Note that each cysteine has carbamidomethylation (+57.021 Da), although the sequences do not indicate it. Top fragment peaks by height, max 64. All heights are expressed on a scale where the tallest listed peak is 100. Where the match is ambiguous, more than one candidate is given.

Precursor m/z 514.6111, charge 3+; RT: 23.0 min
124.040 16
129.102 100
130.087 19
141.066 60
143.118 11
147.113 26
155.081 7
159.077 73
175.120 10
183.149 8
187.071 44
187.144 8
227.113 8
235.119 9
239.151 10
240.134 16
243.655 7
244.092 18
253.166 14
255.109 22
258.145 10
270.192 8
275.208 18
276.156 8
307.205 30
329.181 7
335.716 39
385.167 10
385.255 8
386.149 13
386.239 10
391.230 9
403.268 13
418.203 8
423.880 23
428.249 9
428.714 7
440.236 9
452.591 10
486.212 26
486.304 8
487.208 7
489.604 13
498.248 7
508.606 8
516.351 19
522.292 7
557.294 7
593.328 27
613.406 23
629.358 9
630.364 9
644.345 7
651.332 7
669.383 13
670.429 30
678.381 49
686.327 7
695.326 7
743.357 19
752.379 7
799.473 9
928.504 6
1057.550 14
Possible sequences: {"GEGLKEEEGPLQKK": 0.99}
Mods: none
Formula: C66H112N18O24
Precursor mass error: +1.2 ppm
Intensity explained: 62%
Measured neutral mass: 1540.811 Da
Residues the ladder does not order: G1-E2
Matched peaks: 129.10 [y1-H2O], 159.08 [a2], 678.38 [y12++], 187.07 [b2], 335.72 [y6++], 307.21 [y5++], 670.43 [y6], 593.33 [y10++], 147.11 [y1], 613.41 [y5], 130.09 [y1-NH3], 743.36 [b7], 516.35 [y4], 275.21 [y2], 244.09 [b3], 240.13 [internal-KE-H2O], 1057.55 [y9], 403.27 [y3], 386.24 [y3-NH3], 258.15 [internal-KE], 452.59 [y12+++], 391.23 [y7-H2O++], 799.47 [y7], 428.25 [internal-EGLK], 508.61 [precursor-H2O+++], 385.26 [y3-H2O], 155.08 [internal-GP], 928.50 [y8]

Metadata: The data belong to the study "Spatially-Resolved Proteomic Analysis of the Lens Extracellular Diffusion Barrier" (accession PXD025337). The sample was taken from Bos taurus. Conditions of this sample: material: lens cortex (laser capture microdissected). Proteins were digested with trypsin. Fragmentation: HCD; instrument: Q Exactive Plus.